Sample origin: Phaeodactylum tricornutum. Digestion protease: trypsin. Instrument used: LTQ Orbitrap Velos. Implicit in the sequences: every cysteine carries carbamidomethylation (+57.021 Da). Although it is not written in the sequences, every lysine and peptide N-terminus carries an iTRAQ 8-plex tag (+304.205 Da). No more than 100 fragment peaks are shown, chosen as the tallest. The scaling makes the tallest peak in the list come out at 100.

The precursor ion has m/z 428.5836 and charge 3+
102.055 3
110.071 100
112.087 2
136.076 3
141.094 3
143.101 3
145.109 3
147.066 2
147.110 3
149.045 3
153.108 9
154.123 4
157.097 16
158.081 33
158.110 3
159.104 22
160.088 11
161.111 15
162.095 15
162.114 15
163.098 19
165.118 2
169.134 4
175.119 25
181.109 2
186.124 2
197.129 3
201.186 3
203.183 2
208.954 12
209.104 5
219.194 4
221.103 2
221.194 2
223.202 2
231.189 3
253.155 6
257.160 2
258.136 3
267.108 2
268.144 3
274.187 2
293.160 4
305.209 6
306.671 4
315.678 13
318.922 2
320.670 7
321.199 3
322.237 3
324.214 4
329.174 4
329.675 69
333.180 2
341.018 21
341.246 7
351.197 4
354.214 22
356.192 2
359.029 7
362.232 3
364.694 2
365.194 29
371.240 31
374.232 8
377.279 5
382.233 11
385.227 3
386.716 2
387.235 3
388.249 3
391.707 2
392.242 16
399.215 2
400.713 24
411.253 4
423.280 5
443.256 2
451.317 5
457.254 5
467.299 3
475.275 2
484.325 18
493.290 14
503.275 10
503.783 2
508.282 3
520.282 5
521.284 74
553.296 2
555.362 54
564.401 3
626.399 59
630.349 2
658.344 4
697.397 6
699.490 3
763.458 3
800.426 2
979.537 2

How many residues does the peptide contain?
A total of 9 residues.

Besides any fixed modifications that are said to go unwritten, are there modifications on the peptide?
No reportable modification.

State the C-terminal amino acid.
Arginine, i.e. R.

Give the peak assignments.
175.12 y1 | 274.19 y2 | 371.24 y3 | 186.12 y3 2+ | 484.33 y4 | 555.36 y5 | 626.40 y6 | 763.46 y7 | 382.23 y7 2+ | 392.24 b1 | 521.28 b2 | 658.34 b3 | 329.68 b3 2+ | 365.19 b4 2+ | 800.43 b5 | 400.71 b5 2+ | 457.25 b6 2+ | 257.16 y2-NH3 | 354.21 y3-NH3 | 467.30 y4-NH3 | 503.28 b2-H2O | 320.67 b3-H2O 2+ | 356.19 b4-H2O 2+ | 391.71 b5-H2O 2+ | 493.29 a2 | 630.35 a3 | 169.13 internal-PV-CO | 181.11 internal-HA-CO | 197.13 internal-PV | 209.10 internal-HA | 267.11 internal-EH | 102.06 imm(E) | 110.07 imm(H) | 112.09 imm(R-NH3)

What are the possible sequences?
#1 SEHAALPVR | 99%

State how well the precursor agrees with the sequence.
Compared with the calculated m/z (428.5840), the error amounts to -0.8 ppm.

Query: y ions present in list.
y1, y2, y3, y4, y5, y6 and y7.

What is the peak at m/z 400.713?
Peak at m/z 400.713, assigned b5 2+: the first 5 residues (SEHAA), charge 2+.